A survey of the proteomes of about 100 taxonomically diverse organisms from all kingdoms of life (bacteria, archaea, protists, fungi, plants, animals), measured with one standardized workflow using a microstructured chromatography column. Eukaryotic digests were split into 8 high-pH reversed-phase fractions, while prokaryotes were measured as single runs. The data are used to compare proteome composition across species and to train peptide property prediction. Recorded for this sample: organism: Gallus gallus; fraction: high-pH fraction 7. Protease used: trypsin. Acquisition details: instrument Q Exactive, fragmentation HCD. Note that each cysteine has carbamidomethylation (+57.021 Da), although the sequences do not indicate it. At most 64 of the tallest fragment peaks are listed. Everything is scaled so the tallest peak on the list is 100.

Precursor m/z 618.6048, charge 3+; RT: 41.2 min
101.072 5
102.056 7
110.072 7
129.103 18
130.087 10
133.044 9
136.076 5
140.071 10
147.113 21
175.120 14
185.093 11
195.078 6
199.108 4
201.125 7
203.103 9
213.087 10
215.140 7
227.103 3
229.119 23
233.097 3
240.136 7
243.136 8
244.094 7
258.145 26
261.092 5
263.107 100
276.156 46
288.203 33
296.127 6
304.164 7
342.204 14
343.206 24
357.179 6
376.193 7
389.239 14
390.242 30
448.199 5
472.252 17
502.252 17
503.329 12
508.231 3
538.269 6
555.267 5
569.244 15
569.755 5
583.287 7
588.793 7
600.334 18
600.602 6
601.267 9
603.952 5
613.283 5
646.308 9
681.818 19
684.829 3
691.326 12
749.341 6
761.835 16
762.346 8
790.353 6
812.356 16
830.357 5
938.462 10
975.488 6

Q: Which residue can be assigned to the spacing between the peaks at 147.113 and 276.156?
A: The spacing of 129.043 matches glutamate (E), whose residue mass is 129.043.

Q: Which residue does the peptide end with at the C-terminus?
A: Lysine, symbol K.

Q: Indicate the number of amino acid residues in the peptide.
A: It has 16 residues.

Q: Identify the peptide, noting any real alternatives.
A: ETTCADTHGLHEPEEK
Confidence: secure

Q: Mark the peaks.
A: 102.056 [a1], 110.072 [immonium H], 129.103 [y1-18], 130.087 [y1-17], 133.044 [immonium C(cam)], 147.113 [y1], 203.103 [y3(2+)], 213.087 [b2-18], 258.145 [y2-18], 276.156 [y2], 502.252 [y4], 538.269 [y9(2+)], 588.793 [y10(2+)], 613.283 [y5-18], 646.308 [y11(2+)], 681.818 [y12(2+)], 761.835 [y13(2+)], 812.356 [y14(2+)], 938.462 [y8]

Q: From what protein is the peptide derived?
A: BDP1ral transcription factor IIIB subunit (BDP1, A0A8V0YAS3, Gallus gallus), residues 684 to 699.

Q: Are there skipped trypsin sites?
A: Missed cleavages: none.

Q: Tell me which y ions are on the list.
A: y1, y2, y3, y4, y8, y9, y10, y11, y12, y13 and y14.

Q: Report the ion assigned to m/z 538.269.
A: The annotation at m/z 538.269 is y9(2+), which stands for the last 9 residues (HGLHEPEEK), charge 2+.